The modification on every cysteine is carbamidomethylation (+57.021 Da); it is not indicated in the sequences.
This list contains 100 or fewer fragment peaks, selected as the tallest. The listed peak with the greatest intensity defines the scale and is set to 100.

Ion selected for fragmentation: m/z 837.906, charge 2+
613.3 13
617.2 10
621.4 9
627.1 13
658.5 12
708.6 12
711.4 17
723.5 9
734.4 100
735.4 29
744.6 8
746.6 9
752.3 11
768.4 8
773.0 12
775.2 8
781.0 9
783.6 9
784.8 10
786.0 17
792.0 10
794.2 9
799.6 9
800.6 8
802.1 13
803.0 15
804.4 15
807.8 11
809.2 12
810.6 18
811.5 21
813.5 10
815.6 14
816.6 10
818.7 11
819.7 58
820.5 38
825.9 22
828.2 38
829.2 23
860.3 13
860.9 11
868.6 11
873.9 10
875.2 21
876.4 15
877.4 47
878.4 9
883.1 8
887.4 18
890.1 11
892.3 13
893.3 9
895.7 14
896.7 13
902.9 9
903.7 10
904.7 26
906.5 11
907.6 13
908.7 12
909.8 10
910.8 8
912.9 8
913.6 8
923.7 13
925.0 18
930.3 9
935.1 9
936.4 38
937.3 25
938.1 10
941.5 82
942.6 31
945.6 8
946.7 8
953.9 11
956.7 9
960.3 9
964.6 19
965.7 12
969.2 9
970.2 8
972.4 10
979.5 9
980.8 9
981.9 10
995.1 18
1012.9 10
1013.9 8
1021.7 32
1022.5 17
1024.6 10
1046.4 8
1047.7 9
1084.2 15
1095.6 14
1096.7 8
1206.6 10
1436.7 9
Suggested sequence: THLDLMMVPPMSFR - fairly confident, 90%
Modified residues: none
Calculated mass: 1673.8092 Da
Matched intensity: 21%
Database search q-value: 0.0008
Source protein: Low-CO2 inducible protein LCIC (LciC, Q75NZ1)
Protein positions: 328-341
Precursor neutral mass: 1673.797 Da
Residues whose order the peaks leave open: T1-H2, L3-L5, M7-V8, P9-R14
Ions assigned:
734.4	y(6)
964.6	y(8)
1095.6	y(9)
1436.7	y(12)
711.4	b(6)
941.5	b(8)
735.4	y(6) iso1
942.6	b(8) iso1
965.7	y(8) iso1
1096.7	y(9) iso1

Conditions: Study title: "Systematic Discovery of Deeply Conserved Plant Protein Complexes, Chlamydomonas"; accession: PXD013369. The sample under study is from Chlamydomonas reinhardtii. Recorded for this sample: run type: fraction series; strain: UTEX 2337 (cell wall-less); material: whole cells; extract: nuclear extract (CelLytic PN kit); method: size exclusion fractionation (BioSep-SEC-s4000), Orbitrap Fusion; fraction: 34. Proteolytic enzyme: trypsin. Fragment tolerance: 0.5 m/z.